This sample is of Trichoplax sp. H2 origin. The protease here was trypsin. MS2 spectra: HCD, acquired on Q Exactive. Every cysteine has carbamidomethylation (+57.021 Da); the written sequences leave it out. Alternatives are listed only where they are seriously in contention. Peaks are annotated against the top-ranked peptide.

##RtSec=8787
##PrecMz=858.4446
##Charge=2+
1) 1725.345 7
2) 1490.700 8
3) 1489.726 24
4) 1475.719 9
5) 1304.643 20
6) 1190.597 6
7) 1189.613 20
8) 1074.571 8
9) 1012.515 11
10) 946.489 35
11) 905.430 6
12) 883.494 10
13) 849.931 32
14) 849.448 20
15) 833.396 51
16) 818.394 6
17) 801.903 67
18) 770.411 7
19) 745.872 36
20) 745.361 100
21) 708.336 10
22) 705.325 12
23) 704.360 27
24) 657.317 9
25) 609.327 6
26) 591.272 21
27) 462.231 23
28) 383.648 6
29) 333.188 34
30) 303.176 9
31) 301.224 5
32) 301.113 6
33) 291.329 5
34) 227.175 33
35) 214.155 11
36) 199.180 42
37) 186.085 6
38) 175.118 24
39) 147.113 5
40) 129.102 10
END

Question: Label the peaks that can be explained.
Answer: 175.118 y1+, 199.180 a2+, 227.175 b2+, 301.113 internal-GQD, 333.188 y3+, 462.231 y4+, 591.272 y5+, 704.360 y6+, 708.336 y12-NH3++, 745.361 y13++, 770.411 b7+, 801.903 y14++, 833.396 y7+, 849.448 p-H2O++, 849.931 p-NH3++, 883.494 b8+, 946.489 y8+, 1012.515 b9+, 1074.571 y9+, 1189.613 y10+, 1304.643 y11+, 1489.726 y13+

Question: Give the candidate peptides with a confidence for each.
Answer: ILGQDDKIELEETGR (very high, 99%)

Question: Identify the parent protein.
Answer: ATPase F1/V1/A1 complex alpha/beta subunit N-terminal domain-containing protein (TRIADDRAFT_9810, B3SF47, Trichoplax adhaerens), residues 39 to 53.